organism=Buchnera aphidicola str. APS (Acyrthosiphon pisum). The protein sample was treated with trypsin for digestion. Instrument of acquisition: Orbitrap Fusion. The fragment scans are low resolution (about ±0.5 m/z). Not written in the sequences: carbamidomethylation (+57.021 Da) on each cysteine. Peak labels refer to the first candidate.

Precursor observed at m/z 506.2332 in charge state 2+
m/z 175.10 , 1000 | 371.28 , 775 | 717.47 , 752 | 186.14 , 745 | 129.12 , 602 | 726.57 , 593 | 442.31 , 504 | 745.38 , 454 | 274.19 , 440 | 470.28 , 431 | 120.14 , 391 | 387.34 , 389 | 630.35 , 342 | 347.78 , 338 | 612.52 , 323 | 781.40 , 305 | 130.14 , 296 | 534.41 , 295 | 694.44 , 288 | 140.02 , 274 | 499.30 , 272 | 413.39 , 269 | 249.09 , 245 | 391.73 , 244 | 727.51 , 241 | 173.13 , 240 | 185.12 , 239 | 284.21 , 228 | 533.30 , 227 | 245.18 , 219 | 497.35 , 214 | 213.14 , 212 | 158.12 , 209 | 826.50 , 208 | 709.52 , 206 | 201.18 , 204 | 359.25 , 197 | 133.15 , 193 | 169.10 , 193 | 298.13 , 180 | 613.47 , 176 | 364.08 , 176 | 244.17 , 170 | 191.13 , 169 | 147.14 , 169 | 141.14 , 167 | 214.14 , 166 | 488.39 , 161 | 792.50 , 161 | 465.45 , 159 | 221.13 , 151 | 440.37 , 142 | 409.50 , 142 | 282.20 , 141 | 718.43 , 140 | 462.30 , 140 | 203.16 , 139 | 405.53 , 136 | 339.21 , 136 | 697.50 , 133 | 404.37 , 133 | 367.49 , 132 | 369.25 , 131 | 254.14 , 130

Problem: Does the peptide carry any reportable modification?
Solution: Yes. Modification(s): oxidation on M5.

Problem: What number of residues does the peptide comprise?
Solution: 8 residues.

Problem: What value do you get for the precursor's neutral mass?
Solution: 1010.452 Da, the result of (m/z minus 1.00728) times 2.

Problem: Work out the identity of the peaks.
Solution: 175.10 is y1 +R, 274.19 is y2 +V, 387.34 is y3 +I, 534.41 is y4 +M(+15.99), 694.44 is y5 +C, 347.78 is y5^2, 781.40 is y6 +S, 158.12 is y1-17, 213.14 is b2-18, 203.16 is a2, 497.35 is precursor-18^2

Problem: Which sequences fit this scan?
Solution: ETSCM(+15.99)IVR [99%]

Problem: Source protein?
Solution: Small ribosomal subunit protein uS9 (rpsI, P57470), residues 42 to 49.

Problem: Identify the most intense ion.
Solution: For m/z 175.10, the assignment is y1: the last residue (R), charge 1+.

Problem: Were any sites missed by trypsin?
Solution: No.

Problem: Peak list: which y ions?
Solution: y1, y2, y3, y4, y5 and y6.